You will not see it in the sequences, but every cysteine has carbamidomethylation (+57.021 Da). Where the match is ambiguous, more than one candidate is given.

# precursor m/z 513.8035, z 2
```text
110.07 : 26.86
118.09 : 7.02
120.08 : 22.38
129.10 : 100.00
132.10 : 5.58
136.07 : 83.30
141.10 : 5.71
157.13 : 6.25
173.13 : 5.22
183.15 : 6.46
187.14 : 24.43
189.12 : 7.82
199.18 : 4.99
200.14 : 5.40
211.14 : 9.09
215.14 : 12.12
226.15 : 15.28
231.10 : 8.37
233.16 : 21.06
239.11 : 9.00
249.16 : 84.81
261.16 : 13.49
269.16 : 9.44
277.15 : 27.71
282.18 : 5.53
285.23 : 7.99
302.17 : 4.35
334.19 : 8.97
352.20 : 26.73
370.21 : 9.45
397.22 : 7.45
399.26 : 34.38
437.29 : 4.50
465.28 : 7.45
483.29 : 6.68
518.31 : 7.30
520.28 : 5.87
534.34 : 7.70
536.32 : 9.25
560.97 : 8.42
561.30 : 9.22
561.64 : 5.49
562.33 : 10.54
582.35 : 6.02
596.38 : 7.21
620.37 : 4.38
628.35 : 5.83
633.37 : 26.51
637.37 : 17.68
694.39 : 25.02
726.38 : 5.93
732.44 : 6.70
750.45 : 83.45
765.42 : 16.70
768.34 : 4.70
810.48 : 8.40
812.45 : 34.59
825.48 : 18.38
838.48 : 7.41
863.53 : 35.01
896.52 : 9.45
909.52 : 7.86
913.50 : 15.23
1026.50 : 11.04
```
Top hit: YLITHPLAV
Reliability: secure, 99%
Close rivals: n/a
Mods: none; Molecular formula: C50H79N11O12; Calculated mass: 1025.5910 Da; Intensity explained: 53%; Bond coverage: 7 of 8; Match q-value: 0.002; From protein: Dedicator of cytokinesis protein 7 (DOCK7, Q96N67); Location: 63-71; Precursor neutral mass: 1025.592 Da
Marked peaks: 110.07 H immonium, 118.09 y1+, 136.07 Y immonium, 183.15 internal-PL-CO, 187.14 internal-IT-CO, 189.12 y2+, 211.14 internal-PL, 215.14 internal-IT, 239.11 internal-TH, 249.16 a2+, 277.15 b2+, 282.18 internal-PLA, 334.19 internal-ITH-H2O, 352.20 internal-ITH, 399.26 y4+, 465.28 internal-LITH, 536.32 y5+, 628.35 b5+, 637.37 y6+, 732.44 y7-H2O+, 750.45 y7+, 810.48 a7+, 838.48 b7+, 863.53 y8+, 909.52 b8+

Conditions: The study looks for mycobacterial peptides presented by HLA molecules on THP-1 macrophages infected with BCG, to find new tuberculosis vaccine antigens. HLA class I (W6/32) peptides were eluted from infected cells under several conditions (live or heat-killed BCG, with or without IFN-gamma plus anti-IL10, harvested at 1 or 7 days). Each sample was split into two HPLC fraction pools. Recorded for this sample: organism: Homo sapiens infected with Mycobacterium bovis BCG; strain: THP-1; material: macrophage-like cells (PMA-differentiated); treatment: infection with BCG-GFP; extract: HLA class I-bound peptides (W6/32 immunoprecipitation); fraction: pooled even HPLC fractions. Protease treatment was omitted before the peptides were measured. Measured on Orbitrap Fusion Lumos.